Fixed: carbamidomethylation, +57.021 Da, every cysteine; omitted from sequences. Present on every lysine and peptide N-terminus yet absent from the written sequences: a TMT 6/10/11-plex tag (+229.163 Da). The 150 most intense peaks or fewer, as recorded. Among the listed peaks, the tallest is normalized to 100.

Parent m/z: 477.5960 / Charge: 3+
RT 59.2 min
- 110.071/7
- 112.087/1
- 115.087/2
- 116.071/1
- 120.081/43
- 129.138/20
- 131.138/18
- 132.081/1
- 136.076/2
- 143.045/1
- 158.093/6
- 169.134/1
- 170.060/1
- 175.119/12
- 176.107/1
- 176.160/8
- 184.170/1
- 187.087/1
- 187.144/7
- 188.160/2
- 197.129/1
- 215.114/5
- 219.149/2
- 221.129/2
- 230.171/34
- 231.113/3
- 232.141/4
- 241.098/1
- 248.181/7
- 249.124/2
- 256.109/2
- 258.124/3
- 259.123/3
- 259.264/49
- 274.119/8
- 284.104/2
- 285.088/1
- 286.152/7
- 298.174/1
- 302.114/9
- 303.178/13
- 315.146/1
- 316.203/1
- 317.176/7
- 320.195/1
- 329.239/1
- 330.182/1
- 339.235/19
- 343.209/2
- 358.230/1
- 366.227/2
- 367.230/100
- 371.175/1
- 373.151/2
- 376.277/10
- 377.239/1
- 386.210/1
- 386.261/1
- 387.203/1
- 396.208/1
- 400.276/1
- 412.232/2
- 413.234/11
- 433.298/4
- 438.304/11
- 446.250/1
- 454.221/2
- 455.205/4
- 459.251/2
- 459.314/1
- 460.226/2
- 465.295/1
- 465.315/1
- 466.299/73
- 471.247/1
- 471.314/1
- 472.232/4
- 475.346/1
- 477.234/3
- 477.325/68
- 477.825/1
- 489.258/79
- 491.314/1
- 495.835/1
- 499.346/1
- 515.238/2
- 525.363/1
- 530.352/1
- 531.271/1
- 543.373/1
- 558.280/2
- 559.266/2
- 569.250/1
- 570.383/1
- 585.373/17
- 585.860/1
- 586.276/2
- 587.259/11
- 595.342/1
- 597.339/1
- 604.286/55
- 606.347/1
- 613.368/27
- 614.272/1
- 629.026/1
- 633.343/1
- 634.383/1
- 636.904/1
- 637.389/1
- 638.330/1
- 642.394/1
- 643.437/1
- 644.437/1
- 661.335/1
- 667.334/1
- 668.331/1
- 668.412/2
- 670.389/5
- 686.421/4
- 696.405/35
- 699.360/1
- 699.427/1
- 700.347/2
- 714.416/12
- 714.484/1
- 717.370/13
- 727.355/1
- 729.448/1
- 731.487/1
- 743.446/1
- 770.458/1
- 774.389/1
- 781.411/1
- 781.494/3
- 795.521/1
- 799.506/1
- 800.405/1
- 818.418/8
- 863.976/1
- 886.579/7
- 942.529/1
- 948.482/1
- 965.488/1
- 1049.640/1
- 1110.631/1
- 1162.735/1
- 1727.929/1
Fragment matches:
immonium H: 110.07
immonium R-NH3: 112.09
immonium F: 120.08
reporter: 129.14
reporter: 131.14
y1-NH3: 158.09
y1: 175.12
y2-NH3: 215.11
int FT-CO: 221.13
tag ion: 230.17
int FT-H2O: 231.11
y2: 232.14
int FT: 249.12
int WA: 258.12
int DW-CO: 274.12
y3-NH3: 286.15
int DW: 302.11
y3: 303.18
int WAG: 315.15
a1: 339.24
b1: 367.23
int DWA: 373.15
a2: 438.30
b2: 466.30
y4-H2O: 471.25
y4-NH3: 472.23
int FTID: 477.23
y4: 489.26
a3: 585.37
y5-H2O: 586.28
y5-NH3: 587.26
y5: 604.29
b3: 613.37
a4: 686.42
b4-H2O: 696.41
y6-H2O: 699.36
y6-NH3: 700.35
b4: 714.42
y6: 717.37
y7-H2O: 800.41
y7: 818.42
b6: 942.53
y8: 965.49
First choice: HVFTIDWAGR
Match confidence: 0.99
Error: -0.5 ppm
Matched intensity: 71%
Source protein: Polyribonucleotide nucleotidyltransferase (pnp, P50849)
Position in protein: 6-15
Taxon: Bacillus subtilis
Measured neutral mass: 1429.766 Da
Order not shown by the fragments: none

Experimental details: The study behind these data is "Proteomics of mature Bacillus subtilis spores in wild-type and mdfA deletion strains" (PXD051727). Derived from Bacillus subtilis PY79. Spores lysed in 8 M urea, reduced with TCEP, alkylated with chloroacetamide, digested with LysC and trypsin, C18 desalted, TMT10plex labelled, high-pH reversed-phase fractionated into 8 fractions; nano-UPLC C18 with Orbitrap Fusion Lumos HCD data-dependent acquisition. The sample: strain: PY79; material: mature spores; extract: high pH reversed-phase peptide fraction; fraction: 6. Proteins were subjected to digestion with trypsin.